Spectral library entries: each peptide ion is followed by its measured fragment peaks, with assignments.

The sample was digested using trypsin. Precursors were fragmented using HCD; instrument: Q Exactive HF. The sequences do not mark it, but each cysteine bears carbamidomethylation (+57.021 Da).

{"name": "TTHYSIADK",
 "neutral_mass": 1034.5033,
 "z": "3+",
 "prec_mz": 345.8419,
 "peak_list": [[102.06, 174], [110.07, 915, "immonium H"], [115.09, 109], [116.07, 97], [120.08, 148], [126.13, 98], [129.10, 688, "y1-H2O"], [130.09, 860, "y1-NH3"], [131.14, 118], [132.08, 206], [136.08, 705, "immonium Y"], [147.11, 1000, "y1"], [158.07, 112], [158.09, 149], [167.09, 163, "y3++"], [173.13, 442, "int SI-CO"], [175.12, 639], [187.07, 96, "int AD"], [195.09, 224], [201.12, 316, "int SI"], [216.11, 173], [226.12, 111], [229.12, 114], [239.11, 457, "int TH"], [262.14, 511, "y2"], [272.17, 243], [273.13, 104], [278.12, 101], [322.15, 102, "b3-H2O"], [328.20, 115], [333.18, 633, "y3"], [336.73, 102], [340.17, 137, "b3"], [402.18, 100, "int THY"], [417.21, 152, "y7++"], [447.26, 321], [504.28, 138], [533.30, 98, "y5"], [572.25, 108, "b5-H2O"], [696.36, 238, "y6"]]}
Posterior probability: 99%

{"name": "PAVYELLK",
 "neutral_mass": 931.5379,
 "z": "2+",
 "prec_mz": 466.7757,
 "peak_list": [[104.05, 79], [120.08, 240], [123.01, 67], [129.10, 358, "y1-H2O"], [130.09, 350, "y1-NH3"], [136.08, 241, "immonium Y"], [141.10, 983, "a2"], [143.12, 131, "int AV-CO"], [147.11, 532, "y1"], [169.10, 1000, "b2"], [171.11, 93, "int AV"], [173.13, 129], [175.12, 82], [185.17, 73], [197.13, 149], [215.14, 111], [235.14, 76, "int VY-CO"], [260.20, 283, "y2"], [263.14, 116, "int VY"], [268.17, 263, "b3"], [293.11, 275, "int YE"], [334.18, 75, "int AVY"], [373.28, 187, "y3"], [392.18, 220, "int VYE"], [402.25, 66], [406.20, 238, "int YEL"], [449.31, 62], [463.22, 171, "int AVYE"], [490.23, 80], [502.32, 114, "y4"], [505.26, 102, "int VYEL"], [513.31, 58], [560.27, 158, "b5"], [576.30, 117], [613.37, 72], [637.29, 101], [665.39, 290, "y5"], [673.36, 70, "b6"], [764.46, 377, "y6"], [835.49, 510, "y7"]]}
Posterior probability: 99%

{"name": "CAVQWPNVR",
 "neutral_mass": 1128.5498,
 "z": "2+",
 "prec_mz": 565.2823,
 "peak_list": [[101.07, 70, "immonium Q"], [113.07, 137], [117.10, 39], [120.08, 46], [129.10, 38], [133.04, 224, "a1"], [141.07, 237], [143.12, 45], [145.10, 40], [159.06, 57], [159.09, 63, "immonium W"], [170.06, 47], [173.09, 55], [173.13, 56], [175.12, 183, "y1"], [187.05, 110], [204.08, 1000, "a2"], [212.10, 85, "int PN"], [214.06, 48, "b2-H2O"], [228.13, 131, "int VQ"], [232.08, 979, "b2"], [243.14, 43, "y4++"], [288.20, 51], [303.15, 99, "a3"], [311.17, 53, "int PNV"], [331.14, 500, "b3"], [348.17, 76], [371.20, 42, "y3-NH3"], [388.23, 44, "y3"], [391.21, 42], [459.20, 53, "b4"], [468.26, 146, "y4-NH3"], [485.28, 778, "y4"], [671.36, 677, "y5"], [781.41, 46], [782.40, 171, "y6-NH3"], [799.42, 609, "y6"], [886.47, 47], [898.49, 503, "y7"], [969.52, 107, "y8"]]}
Posterior probability: 99%

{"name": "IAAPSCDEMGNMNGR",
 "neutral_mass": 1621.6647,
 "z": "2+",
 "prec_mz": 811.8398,
 "peak_list": [[105.07, 31], [133.04, 65, "immonium C(cam)"], [141.10, 92, "int AP-CO"], [157.10, 199, "int PS-CO"], [157.13, 241, "a2"], [169.10, 101, "int AP"], [175.12, 80, "y1"], [185.09, 207, "int PS"], [185.13, 950, "b2"], [211.14, 44], [232.14, 85, "y2"], [248.07, 34, "int SC"], [256.17, 120, "b3"], [327.11, 99, "int PSC-H2O"], [345.12, 60, "int PSC"], [346.18, 142, "y3"], [405.11, 62, "int CDE"], [442.14, 32], [460.15, 177, "int PSCD"], [477.23, 113, "y4"], [531.18, 34], [589.19, 65, "int PSCDE"], [591.27, 83, "y5"], [648.29, 383, "y6"], [675.25, 96, "y12-H2O++"], [675.75, 133, "y12-NH3++"], [684.26, 1000, "y12++"], [719.78, 311, "y13++"], [779.33, 288, "y7"], [890.35, 33], [908.37, 314, "y8"], [1023.40, 268, "y9"], [1166.39, 54], [1183.43, 317, "y10"], [1252.43, 35], [1270.46, 484, "y11"], [1350.48, 35, "y12-NH3"], [1367.52, 630, "y12"], [1438.57, 105], [1509.57, 41]]}
Posterior probability: 99%

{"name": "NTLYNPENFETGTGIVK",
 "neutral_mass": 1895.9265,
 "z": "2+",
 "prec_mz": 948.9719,
 "peak_list": [[136.08, 216, "immonium Y"], [147.11, 144, "y1"], [171.11, 135, "int GI"], [188.10, 326, "a2"], [198.09, 379, "b2-H2O"], [199.18, 141], [216.10, 841, "b2"], [227.17, 243], [249.16, 139], [257.12, 169], [278.11, 138, "int YN"], [283.18, 149], [299.17, 220], [301.19, 319, "a3"], [311.17, 594, "b3-H2O"], [329.18, 619, "b3"], [342.21, 147], [355.23, 216], [356.19, 207], [370.21, 175], [371.21, 191], [455.30, 183], [470.28, 137], [483.30, 299], [568.38, 157], [569.38, 267], [574.35, 185, "y6"], [583.36, 275], [596.38, 233], [597.38, 366], [646.33, 186, "y12++"], [675.40, 213, "y7"], [696.45, 229], [951.50, 162, "y9"], [1065.54, 212, "y10"], [1228.60, 242], [1291.65, 1000, "y12"], [1405.69, 375, "y13"], [1568.73, 229], [1569.75, 279]]}
Posterior probability: 99%